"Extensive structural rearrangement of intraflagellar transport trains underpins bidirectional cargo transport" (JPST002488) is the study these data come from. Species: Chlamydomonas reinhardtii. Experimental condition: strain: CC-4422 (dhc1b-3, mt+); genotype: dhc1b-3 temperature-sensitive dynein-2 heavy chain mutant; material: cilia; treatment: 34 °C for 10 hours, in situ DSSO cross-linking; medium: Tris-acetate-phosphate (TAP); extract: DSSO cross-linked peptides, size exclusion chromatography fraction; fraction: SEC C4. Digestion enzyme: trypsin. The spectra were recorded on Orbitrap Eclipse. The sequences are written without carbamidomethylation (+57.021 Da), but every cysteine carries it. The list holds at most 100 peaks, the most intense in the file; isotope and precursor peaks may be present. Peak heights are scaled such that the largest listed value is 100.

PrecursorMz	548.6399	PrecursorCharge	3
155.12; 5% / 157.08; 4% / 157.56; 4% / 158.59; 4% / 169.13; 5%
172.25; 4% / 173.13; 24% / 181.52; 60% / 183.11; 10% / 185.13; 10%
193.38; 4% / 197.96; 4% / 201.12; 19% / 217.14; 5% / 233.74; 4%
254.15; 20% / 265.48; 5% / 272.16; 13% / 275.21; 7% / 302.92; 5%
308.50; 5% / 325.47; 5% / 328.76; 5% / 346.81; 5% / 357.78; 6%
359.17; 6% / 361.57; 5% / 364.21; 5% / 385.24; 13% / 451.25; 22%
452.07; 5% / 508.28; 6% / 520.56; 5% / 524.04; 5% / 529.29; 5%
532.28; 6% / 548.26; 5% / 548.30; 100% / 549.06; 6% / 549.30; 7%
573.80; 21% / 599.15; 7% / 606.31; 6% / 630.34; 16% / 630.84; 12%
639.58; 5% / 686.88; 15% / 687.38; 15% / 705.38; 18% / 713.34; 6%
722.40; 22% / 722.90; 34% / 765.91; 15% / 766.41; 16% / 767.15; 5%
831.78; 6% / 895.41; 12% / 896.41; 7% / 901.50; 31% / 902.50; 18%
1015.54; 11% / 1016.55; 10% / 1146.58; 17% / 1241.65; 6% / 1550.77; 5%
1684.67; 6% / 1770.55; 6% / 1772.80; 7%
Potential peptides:
* LSALIMNPVVESDKK (confidence 99%)
PTMs: none
Elemental formula: C72H126N18O23S
Calculated mass: 1642.8964 Da
Precursor error: +0.9 ppm
Explained intensity: 54%
Bond coverage: 10 of 14
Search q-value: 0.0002
Taxon: Chlamydomonas reinhardtii
Stretches of unproven order: P8-V9, E11-D13
Assigned peaks: 275.21: y2 +KK | 606.31: y5 +ESD | 705.38: y6 +V | 901.50: y8 +PV | 451.25: y8²⁺ | 1015.54: y9 +N | 508.28: y9²⁺ | 1146.58: y10 +M | 573.80: y10²⁺ | 630.34: y11²⁺ +I | 686.88: y12²⁺ +L | 722.40: y13²⁺ +A | 765.91: y14²⁺ +S | 201.12: b2 +LS | 272.16: b3 +A | 385.24: b4 +L | 1241.65: y11-H2O | 183.11: b2-H2O | 254.15: b3-H2O | 173.13: a2 | 185.13: int AL | 359.17: int IMN | 630.84: y11²⁺+i | 687.38: y12²⁺+i | 722.90: y13²⁺+i | 766.41: y14²⁺+i | 902.50: y8+i | 1016.55: y9+i